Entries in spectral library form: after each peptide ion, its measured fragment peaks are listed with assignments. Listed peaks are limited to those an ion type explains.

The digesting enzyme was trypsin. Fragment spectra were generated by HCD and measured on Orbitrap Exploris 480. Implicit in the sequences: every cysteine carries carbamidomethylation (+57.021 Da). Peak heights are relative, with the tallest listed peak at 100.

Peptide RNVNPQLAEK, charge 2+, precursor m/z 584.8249
[129.102] 52 y1-18
[130.086] 44 y1-17
[147.113] 72 y1
[201.087] 7 int. AE
[226.118] 33 int. PQ
[258.145] 46 y2-18
[276.155] 37 y2
[291.161] 18 b5(2+)
[339.201] 7 int. PQL
[342.224] 6 a3
[346.678] 19 b6-17(2+)
[347.192] 42 y3
[355.191] 59 b6(2+)
[370.219] 8 b3
[411.733] 38 b7(2+)
[447.251] 10 b8(2+)
[460.276] 19 y4
[484.263] 89 b4
[575.819] 12 precursor-18(2+)
[576.312] 35 precursor-17(2+)
[685.390] 20 y6
[692.349] 6 b6-17
[709.374] 100 b6
[794.463] 32 a7
[805.434] 6 b7-17
[822.460] 50 b7
[865.499] 34 a8
[893.493] 65 b8
[994.540] 30 y9-18
[1005.511] 6 b9-17
[1022.535] 64 b9
Certainty: 0.99

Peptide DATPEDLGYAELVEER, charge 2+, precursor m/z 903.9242
[136.076] 17 imm(Y)
[159.077] 17 a2
[175.119] 51 y1
[187.071] 25 b2
[199.108] 21 int. TP
[227.103] 20 int. PE
[288.119] 10 b3
[304.161] 16 y2
[342.129] 53 int. PED
[433.203] 13 y3
[455.214] 12 int. PEDL
[532.272] 10 y4
[645.359] 17 y5
[760.368] 23 y13(2+)
[774.401] 18 y6
[845.436] 40 y7
[1008.498] 32 y8
[1065.520] 100 y9
[1178.605] 32 y10
[1293.631] 43 y11
[1422.679] 20 y12
[1519.728] 53 y13
Certainty: 0.99

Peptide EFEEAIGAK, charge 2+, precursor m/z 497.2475
[120.081] 82 imm(F)
[129.102] 27 y1-18
[130.086] 15 y1-17
[147.113] 35 y1
[201.088] 6 int. EA
[218.150] 16 y2
[242.150] 6 int. AIG
[249.123] 70 a2
[275.171] 100 y3
[277.117] 10 b2
[312.118] 11 int. EEA-18
[330.129] 14 int. EEA
[388.153] 18 b3-18
[388.254] 35 y4
[459.292] 45 y5
[517.194] 11 b4-18
[570.326] 14 y6-18
[588.335] 50 y6
[699.366] 24 y7-18
[717.377] 59 y7
[864.445] 7 y8
Certainty: 0.99